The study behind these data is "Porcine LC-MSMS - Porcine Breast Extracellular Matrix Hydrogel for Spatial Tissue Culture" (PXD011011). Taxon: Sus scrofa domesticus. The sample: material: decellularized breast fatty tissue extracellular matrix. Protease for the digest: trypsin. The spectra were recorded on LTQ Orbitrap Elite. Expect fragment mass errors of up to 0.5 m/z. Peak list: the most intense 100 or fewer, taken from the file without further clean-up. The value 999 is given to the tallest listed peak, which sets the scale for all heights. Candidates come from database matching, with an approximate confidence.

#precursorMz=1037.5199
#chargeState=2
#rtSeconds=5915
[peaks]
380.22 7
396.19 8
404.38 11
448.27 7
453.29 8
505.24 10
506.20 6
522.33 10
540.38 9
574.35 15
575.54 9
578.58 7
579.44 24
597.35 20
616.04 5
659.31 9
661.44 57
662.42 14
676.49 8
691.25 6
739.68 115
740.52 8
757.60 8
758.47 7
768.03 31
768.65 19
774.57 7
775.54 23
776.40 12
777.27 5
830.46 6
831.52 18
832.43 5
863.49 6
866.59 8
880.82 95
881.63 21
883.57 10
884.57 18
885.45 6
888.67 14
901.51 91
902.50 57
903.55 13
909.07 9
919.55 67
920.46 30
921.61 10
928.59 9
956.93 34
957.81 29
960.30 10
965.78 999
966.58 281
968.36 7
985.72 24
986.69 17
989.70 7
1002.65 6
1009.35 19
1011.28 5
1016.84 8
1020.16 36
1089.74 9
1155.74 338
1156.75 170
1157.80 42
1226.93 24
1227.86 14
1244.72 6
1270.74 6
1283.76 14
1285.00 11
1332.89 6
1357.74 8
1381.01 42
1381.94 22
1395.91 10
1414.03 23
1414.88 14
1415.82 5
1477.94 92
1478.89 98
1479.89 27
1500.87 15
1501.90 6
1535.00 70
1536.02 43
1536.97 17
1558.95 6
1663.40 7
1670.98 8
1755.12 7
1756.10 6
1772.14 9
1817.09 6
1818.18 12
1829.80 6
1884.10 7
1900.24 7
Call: GSP[Oxidation]GPQGPPGAP[Oxidation]GPGGISGITGAR [60%]; GSP[Oxidation]GPQGPPGAPGP[Oxidation]GGISGITGAR [10%]
Ions assigned (top candidate):
- b7-H2O, 579.44
- b7, 597.35
- y7, 661.44
- y7 isotope, 662.42
- y17(2+), 739.68
- y18(2+), 768.03
- y20(2+), 880.82
- b11-H2O, 901.51
- b11, 919.55
- b11 isotope, 920.46
- y22(2+), 965.78
- y11, 985.72
- y11 isotope, 986.69
- y13, 1155.74
- y13 isotope, 1156.75
- y14, 1226.93
- y14 isotope, 1227.86
- y16, 1381.01
- y16 isotope, 1381.94
- b17, 1414.03
- b17 isotope, 1414.88
- y17, 1477.94
- y17 isotope, 1478.89
- y18, 1535.00
- y18 isotope, 1536.02